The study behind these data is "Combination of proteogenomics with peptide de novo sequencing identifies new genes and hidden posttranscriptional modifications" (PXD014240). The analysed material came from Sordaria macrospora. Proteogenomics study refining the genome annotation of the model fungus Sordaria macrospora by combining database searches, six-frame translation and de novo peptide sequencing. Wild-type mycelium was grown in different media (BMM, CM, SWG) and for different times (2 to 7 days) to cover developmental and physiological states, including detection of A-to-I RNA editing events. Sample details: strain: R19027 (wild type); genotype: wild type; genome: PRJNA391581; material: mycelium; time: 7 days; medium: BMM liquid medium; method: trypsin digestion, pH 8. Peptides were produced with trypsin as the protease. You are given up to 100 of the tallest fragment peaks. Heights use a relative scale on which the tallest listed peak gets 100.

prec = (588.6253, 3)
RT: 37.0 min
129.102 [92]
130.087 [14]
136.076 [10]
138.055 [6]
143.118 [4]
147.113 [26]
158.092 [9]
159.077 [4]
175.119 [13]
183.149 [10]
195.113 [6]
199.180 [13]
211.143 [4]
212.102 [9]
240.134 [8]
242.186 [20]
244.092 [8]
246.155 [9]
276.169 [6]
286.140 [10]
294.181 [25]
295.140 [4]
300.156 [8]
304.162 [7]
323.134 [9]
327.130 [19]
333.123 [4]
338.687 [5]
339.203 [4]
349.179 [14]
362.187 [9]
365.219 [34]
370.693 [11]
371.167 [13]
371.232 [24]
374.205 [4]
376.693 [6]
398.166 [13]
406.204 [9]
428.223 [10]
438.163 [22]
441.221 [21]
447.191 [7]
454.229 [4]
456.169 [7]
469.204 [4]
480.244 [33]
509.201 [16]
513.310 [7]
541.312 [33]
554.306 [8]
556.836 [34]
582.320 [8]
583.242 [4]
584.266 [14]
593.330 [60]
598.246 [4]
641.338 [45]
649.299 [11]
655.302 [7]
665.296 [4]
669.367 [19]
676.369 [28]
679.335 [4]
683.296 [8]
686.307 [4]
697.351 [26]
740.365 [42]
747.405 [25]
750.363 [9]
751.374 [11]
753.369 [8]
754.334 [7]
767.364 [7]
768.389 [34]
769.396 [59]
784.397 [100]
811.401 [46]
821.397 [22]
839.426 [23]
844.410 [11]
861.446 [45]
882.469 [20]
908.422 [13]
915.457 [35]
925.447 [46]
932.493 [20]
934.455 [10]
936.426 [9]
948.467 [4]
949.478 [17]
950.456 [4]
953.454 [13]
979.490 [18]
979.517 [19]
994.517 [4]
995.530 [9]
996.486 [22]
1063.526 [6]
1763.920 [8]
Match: LKEPNDAANAM(ox)LDAFK [0.99]
Modifications: oxidation on M11; Theoretical neutral mass: 1762.8560 Da; Precursor mass error: -1.1 ppm; Intensity explained: 47%; Protein match: Vesicular-fusion protein SEC17 (SMACR_02395, A0A8S8ZJ07); Measured neutral mass: 1762.854 Da; Residues the ladder does not order: L1-K2, P4-N5
Fragment ions: y1-18 at 129.102; y1-17 at 130.087; y1 at 147.113; b2 at 242.186; y2-18 at 276.169; y2 at 294.181; internal LDA at 300.156; internal PND at 327.130; internal NAM(ox) at 333.123; b6^2 at 349.179; y3 at 365.219; b3 at 371.232; y7-64^2 at 374.205; internal PNDA at 398.166; y7^2 at 406.204; internal AM(ox)LD at 447.191; internal EPND at 456.169; internal PNDAA at 469.204; y4 at 480.244; b5 at 582.320; y5 at 593.330; y6-64 at 676.369; b6-18 at 679.335; b6 at 697.351; y6 at 740.365; y7-64 at 747.405; b7 at 768.389; y7 at 811.401; b8 at 839.426; y8-64 at 861.446; y8-17 at 908.422; y8 at 925.447; y9 at 996.486
Likely also present: RVDGLQDPLQSIHER [z=3] - y1 at 175.119; y2 at 304.162; b4 at 428.223; y3 at 441.221; b5 at 541.312; y4 at 554.306; y5 at 641.338; b6 at 669.367; y6 at 769.396; b7 at 784.397